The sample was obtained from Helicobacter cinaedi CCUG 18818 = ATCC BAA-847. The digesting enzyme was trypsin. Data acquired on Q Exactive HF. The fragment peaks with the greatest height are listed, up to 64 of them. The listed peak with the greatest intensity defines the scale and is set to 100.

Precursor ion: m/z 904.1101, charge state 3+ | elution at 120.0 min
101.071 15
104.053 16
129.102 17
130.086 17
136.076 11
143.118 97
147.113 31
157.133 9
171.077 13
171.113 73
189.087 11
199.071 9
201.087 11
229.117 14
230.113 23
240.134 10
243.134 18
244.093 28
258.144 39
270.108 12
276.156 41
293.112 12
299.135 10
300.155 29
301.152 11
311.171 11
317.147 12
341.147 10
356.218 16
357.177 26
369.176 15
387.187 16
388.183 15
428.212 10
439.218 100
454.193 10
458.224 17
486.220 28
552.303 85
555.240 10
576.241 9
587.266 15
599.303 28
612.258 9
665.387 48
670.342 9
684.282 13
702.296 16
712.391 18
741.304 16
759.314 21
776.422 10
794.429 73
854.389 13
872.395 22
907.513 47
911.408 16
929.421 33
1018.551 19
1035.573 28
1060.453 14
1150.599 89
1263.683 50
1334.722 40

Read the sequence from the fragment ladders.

Neutral mass 2709.308 Da (precursor m/z 904.1101, 3+).

y ions, from the C-terminus, starting at water plus a proton (19.018):
y1 147.113: +128.095 = K
y2 276.156: +129.043 = E
y3 439.218: +163.062 = Y
y4 552.303: +113.085 = L/I
y5 665.387: +113.084 = L/I
y6 794.429: +129.042 = E
y7 907.513: +113.084 = L/I
y8 1035.573: +128.060 = Q
y9 1150.599: +115.026 = D
y10 1263.683: +113.084 = L/I
y11 1334.722: +71.039 = A
From the final y ion to the whole peptide (MH+): 1375.59 = unidentified residues

Take a proton (1.007) as the start and read the b series from the N-terminus:
b2 171.113: +170.106 = possibly A + V, or G + L/I
b3 300.155: +129.042 = E
b4 387.187: +87.032 = S
b5 458.224: +71.037 = A
b6 587.266: +129.042 = E
b7 702.296: +115.030 = D
b8 759.314: +57.018 = G
b9 872.395: +113.081 = L/I
b10 929.421: +57.026 = G
b11 1060.453: +131.032 = M

Joining the ladders at b 1060.453 and y 1334.722: 316.15 = possibly C(+57.02) + R

Reading, N- to C-terminus: (170.106 Da)ESAEDGLGM(316.15 Da)ALDQLELLYEK (unresolved stretches are given as masses). Leu and Ile weigh the same, so both are written L.

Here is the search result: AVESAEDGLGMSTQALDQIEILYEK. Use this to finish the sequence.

- AV: calculated 170.106, observed 170.106
- STQ: calculated 316.138, observed 316.15
Its calculated mass is 2709.305 Da, and the precursor gives 2709.308.

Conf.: secure
Peaks accounted for: 101.071 imm(Q) | 104.053 imm(M) | 129.102 y(1)-H2O | 130.086 y(1)-NH3 | 136.076 imm(Y) | 143.118 a(2) | 147.113 y(1) | 171.077 int ST-H2O | 171.113 b(2) | 189.087 int ST | 201.087 int AE | 229.117 int VE | 230.113 int TQ | 243.134 int IE | 244.093 int DQ | 258.144 y(2)-H2O | 276.156 y(2) | 293.112 int YE | 299.135 int STQ-H2O | 300.155 b(3) | 301.152 int TQA | 317.147 int STQ | 356.218 int IEI | 357.177 int LDQ | 369.176 b(4)-H2O | 387.187 b(4) | 388.183 int STQA | 428.212 int QALD | 439.218 y(3) | 458.224 b(5) | 486.220 int DQIE | 552.303 y(4) | 587.266 b(6) | 665.387 y(5) | 684.282 b(7)-H2O | 702.296 b(7) | 741.304 b(8)-H2O | 759.314 b(8) | 776.422 y(6)-H2O | 794.429 y(6) | 854.389 b(9)-H2O | 872.395 b(9) | 907.513 y(7) | 911.408 b(10)-H2O | 929.421 b(10) | 1018.551 y(8)-NH3 | 1035.573 y(8) | 1060.453 b(11) | 1150.599 y(9) | 1263.683 y(10) | 1334.722 y(11)